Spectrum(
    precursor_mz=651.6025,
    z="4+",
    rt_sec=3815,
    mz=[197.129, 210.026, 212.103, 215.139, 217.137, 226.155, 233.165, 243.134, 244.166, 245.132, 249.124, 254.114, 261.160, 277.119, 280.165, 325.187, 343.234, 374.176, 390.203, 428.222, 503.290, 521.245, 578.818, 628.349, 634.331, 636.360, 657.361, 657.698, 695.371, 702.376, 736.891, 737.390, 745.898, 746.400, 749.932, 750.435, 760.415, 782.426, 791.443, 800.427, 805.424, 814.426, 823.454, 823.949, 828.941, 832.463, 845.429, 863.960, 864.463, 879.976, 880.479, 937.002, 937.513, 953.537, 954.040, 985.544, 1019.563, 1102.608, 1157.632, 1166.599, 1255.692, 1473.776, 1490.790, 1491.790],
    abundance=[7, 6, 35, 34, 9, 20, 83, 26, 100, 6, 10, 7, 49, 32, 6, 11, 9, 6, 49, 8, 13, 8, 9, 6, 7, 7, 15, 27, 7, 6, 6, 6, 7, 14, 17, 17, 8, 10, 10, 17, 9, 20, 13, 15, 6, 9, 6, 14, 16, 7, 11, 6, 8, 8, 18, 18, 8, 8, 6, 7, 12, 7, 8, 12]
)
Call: LFEIMPNIM(+15.99)GALRPIYFTHVPK
ID confidence: 0.99
Mods: oxidation on M9 | Formula: C123H191N29O29S2 | Share of listed intensity explained: 73% | Bond coverage: 11 of 21 | Taxon: Gibberella zeae
Marked peaks: 197.13 internal-VP; 212.10 internal-PN; 215.14 internal-EI-CO; 217.14 internal-IM-CO; 226.16 y2-H2O; 233.17 a2; 243.13 internal-EI; 244.17 y2; 245.13 internal-IM; 249.12 internal-FT; 261.16 b2; 277.12 internal-FE; 325.19 internal-PNI; 343.23 y3; 374.18 internal-EIM; 390.20 b3; 503.29 b4; 521.25 internal-FEIM; 634.33 b5; 657.36 y17+++; 657.70 y17+++ M+1; 749.93 y13++; 750.44 y13++ M+1; 800.43 b14++; 814.43 y14-H2O++; 823.45 y14++; 823.95 y14++ M+1; 845.43 b7; 879.98 y15++; 880.48 y15++ M+1; 937.00 y16++; 953.54 y17-CH4SO++; 985.54 y17++

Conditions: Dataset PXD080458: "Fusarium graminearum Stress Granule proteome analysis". The biological material was derived from Fusarium graminearum. Sample conditions: extract: stress granule-enriched fraction. Digested with trypsin. Mass spectrometer used: Q Exactive.